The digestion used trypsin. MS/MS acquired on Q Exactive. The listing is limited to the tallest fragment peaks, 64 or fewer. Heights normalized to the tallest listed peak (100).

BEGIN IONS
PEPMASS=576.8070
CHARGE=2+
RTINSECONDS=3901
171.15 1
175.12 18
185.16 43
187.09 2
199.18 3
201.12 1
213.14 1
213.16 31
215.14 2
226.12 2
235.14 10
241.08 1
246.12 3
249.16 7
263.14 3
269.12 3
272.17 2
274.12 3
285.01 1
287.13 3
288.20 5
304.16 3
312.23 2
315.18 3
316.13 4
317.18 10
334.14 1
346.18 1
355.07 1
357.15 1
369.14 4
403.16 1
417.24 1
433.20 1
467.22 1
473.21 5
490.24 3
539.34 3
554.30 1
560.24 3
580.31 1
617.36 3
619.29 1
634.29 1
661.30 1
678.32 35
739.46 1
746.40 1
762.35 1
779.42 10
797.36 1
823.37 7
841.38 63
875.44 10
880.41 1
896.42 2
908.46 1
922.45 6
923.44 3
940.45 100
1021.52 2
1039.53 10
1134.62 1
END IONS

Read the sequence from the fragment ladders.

With m/z 576.8070 and charge 2+, the precursor has a neutral mass of 1151.599 Da.

y series, C-terminal residue first, counted from water plus a proton (19.018):
y1 175.12: +156.10 = R
y2 304.16: +129.04 = E
y3 490.24: +186.08 = W
y5 678.32: +188.08 = a gap, perhaps G + M, or S + T
y6 841.38: +163.06 = Y
y7 940.45: +99.07 = V
y8 1039.53: +99.08 = V
Spacing between the final y ion and MH+: 113.08 = L/I

Series: b; read from: N-terminus; start: a proton (1.007):
b2 213.16: +212.15 = a gap, perhaps L/I + V
b3 312.23: +99.07 = V

So far the sequence reads LVVY<gap 188.08>WER, with masses in place of the unread parts. L = Leu or Ile.

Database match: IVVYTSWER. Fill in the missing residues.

Gap 188.08 -> TS (188.080)
Peptide mass: 1151.598 Da (calculated).

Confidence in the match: 99%
Fragment assignments: 940.45 (y7), 841.38 (y6), 185.16 (a2), 678.32 (y5), 213.16 (b2), 175.12 (y1), 1039.53 (y8), 235.14 (int VY-CO), 823.37 (y6-H2O), 922.45 (y7-H2O), 473.21 (y3-NH3), 316.13 (int WE), 287.13 (y2-NH3), 263.14 (int VY), 490.24 (y3), 560.24 (y4-NH3), 246.12 (int SW-CO), 304.16 (y2), 274.12 (int SW), 312.23 (b3), 403.16 (int SWE)